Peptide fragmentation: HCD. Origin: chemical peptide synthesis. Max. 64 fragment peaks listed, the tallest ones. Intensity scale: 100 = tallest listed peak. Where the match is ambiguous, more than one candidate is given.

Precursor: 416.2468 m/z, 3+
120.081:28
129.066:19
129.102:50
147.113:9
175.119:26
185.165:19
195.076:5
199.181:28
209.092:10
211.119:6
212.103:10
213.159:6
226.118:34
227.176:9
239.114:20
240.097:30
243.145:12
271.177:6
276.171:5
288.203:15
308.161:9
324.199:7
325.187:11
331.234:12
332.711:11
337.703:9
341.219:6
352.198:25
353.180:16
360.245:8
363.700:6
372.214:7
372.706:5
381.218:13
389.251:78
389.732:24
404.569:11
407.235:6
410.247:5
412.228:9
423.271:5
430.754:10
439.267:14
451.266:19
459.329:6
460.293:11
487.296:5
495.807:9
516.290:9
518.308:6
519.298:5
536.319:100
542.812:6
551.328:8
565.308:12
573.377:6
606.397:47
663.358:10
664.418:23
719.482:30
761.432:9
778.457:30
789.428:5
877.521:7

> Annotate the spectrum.
175.119 is y1+ +R; 288.203 is y2+ +L; 389.251 is y3+ +T; 536.319 is y4+ +F; 664.418 is y5+ +K; 332.711 is y5++; 778.457 is y6+ +N; 389.732 is y6++; 877.521 is y7+ +V; 439.267 is y7++; 495.807 is y8++ +L; 271.177 is y2-NH3+; 518.308 is y4-H2O+; 519.298 is y4-NH3+; 324.199 is y5-NH3++; 761.432 is y6-NH3+; 381.218 is y6-NH3++; 430.754 is y7-NH3++; 487.296 is y8-NH3++; 551.328 is y9-NH3++; 239.114 is b2-H2O+; 240.097 is b2-NH3+; 352.198 is b3-H2O+; 353.180 is b3-NH3+; 451.266 is b4-H2O+; 565.308 is b5-H2O+; 410.247 is precursor-H2O+++; 185.165 is internal LV-CO; 213.159 is internal LV; 243.145 is internal NK; 276.171 is internal KF; 341.219 is internal QLV; 120.081 is imm(F)

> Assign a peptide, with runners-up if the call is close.
#1 QQLVNKFTLR - 0.99